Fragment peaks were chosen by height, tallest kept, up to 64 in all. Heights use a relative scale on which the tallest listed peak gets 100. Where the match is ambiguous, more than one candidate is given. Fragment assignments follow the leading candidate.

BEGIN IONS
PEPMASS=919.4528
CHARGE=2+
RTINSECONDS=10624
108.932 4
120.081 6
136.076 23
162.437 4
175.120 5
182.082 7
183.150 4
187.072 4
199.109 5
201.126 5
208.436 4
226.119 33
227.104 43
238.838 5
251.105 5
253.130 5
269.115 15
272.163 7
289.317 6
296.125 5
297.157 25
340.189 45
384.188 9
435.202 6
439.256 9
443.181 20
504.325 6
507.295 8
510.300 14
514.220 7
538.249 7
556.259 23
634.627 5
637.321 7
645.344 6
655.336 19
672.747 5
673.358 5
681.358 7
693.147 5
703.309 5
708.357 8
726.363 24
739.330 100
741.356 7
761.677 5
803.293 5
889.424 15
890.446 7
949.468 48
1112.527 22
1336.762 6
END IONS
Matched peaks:
| m/z | ion |
|---|---|
| 182.082 | y1 +Y |
| 269.115 | y2 +S |
| 514.220 | y5 +ASS |
| 739.330 | y7 +PQ |
| 949.468 | y9 +PL |
| 1112.527 | y10 +Y |
| 443.181 | b4 |
| 556.259 | b5 +L |
| 655.336 | b6 +V |
| 726.363 | b7 +A |
| 889.424 | b8 +Y |
| 251.105 | y2-H2O |
| 296.125 | b3-H2O |
| 538.249 | b5-H2O |
| 637.321 | b6-H2O |
| 708.357 | b7-H2O |
| 199.109 | internal TP |
| 226.119 | internal PQ |
| 227.104 | internal PE |
| 297.157 | internal PQA |
| 340.189 | internal PEL |
| 384.188 | internal PQAS |
| 439.256 | internal PELV |
| 507.295 | internal PLPQA |
| 673.358 | internal PELVAY |
| 136.076 | imm Y |
Possible identities:
1. DTPELVAYPLPQASSSY: confident
Explained intensity: 79%
Bond coverage: 9 of 16
Organism: Homo sapiens
Neutral mass: 1836.891 Da
Order not fixed by the main ion series: D1-E4, P9-L10, P11-Q12, A13-S15

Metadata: Biological source: Homo sapiens. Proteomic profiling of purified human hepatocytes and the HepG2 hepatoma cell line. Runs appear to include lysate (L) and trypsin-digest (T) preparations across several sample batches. Recorded for this sample: method: Q Exactive, LC-MS/MS. Fragmentation: HCD.